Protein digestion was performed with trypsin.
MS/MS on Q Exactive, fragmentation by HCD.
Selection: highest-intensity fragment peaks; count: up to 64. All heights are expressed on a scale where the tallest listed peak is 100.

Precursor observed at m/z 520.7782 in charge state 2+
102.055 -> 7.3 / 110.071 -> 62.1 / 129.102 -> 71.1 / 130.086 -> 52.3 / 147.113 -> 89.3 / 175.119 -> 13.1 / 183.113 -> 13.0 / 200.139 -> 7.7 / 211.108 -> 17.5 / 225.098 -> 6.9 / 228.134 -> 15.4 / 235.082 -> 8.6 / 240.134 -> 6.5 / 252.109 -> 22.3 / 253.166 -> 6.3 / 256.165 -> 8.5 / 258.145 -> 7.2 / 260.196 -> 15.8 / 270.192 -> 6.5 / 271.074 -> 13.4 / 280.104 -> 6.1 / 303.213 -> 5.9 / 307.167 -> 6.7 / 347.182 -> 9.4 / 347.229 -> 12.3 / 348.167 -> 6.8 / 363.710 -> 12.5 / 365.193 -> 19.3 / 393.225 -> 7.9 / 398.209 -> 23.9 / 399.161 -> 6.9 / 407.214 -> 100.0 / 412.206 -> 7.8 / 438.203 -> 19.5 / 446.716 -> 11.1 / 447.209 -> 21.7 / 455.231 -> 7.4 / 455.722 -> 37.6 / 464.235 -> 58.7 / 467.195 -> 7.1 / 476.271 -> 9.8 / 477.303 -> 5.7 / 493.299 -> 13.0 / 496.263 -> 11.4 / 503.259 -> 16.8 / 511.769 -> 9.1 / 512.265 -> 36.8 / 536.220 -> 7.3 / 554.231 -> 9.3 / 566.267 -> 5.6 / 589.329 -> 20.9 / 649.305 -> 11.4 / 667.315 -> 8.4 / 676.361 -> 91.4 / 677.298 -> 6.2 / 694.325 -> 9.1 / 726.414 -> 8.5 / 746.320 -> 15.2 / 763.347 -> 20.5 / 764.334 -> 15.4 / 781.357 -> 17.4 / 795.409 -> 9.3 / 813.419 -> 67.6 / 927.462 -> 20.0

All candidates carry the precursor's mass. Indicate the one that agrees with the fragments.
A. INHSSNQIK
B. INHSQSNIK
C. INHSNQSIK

C, namely INHSNQSIK.

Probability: 99%
Peak assignments:
110.071 → imm. H
129.102 → y1-H2O
130.086 → y1-NH3
147.113 → y1
200.139 → a2
211.108 → b2-NH3
225.098 → int HS
228.134 → b2
252.109 → int NH
260.196 → y2
347.182 → b3-H2O
347.229 → y3
348.167 → b3-NH3
365.193 → b3
398.209 → y7-H2O^2
407.214 → y7^2
455.231 → y8-H2O^2
455.722 → y8-NH3^2
464.235 → y8^2
511.769 → prec-H2O^2
512.265 → prec-NH3^2
566.267 → b5
589.329 → y5
676.361 → y6
677.298 → b6-NH3
694.325 → b6
763.347 → b7-H2O
764.334 → b7-NH3
781.357 → b7
795.409 → y7-H2O
813.419 → y7
927.462 → y8